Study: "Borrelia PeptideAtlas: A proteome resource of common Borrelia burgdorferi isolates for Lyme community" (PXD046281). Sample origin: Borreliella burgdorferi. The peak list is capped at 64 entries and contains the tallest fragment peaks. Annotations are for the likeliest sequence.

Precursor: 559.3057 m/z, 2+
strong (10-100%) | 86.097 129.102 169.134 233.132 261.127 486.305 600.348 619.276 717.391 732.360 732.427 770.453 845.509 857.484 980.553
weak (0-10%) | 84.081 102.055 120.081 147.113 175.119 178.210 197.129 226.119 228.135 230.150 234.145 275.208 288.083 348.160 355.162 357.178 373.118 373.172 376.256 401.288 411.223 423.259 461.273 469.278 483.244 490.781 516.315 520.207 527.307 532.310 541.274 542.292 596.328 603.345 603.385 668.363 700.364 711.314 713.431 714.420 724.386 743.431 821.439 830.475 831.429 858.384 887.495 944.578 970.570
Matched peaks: {"y(8)": 857.48, "a(2)": 233.13, "immonium L/I": 86.10, "y(7)": 770.45, "y(4)": 486.31, "y(5)": 600.35, "b(2)": 261.13, "y(1)": 175.12, "y(9)": 970.57, "y(4)-17": 469.28, "b(3)": 348.16, "y(6)": 713.43, "internal LN": 228.14, "b(2)-64": 197.13, "precursor-64^2": 527.31}
Proposed peptide: M[Oxidation]ISGLNPTLR
How sure: very strong
Mods: oxidation on M1
Share of listed intensity explained: 43%
Bonds covered: 7 of 9
Precursor neutral mass: 1116.597 Da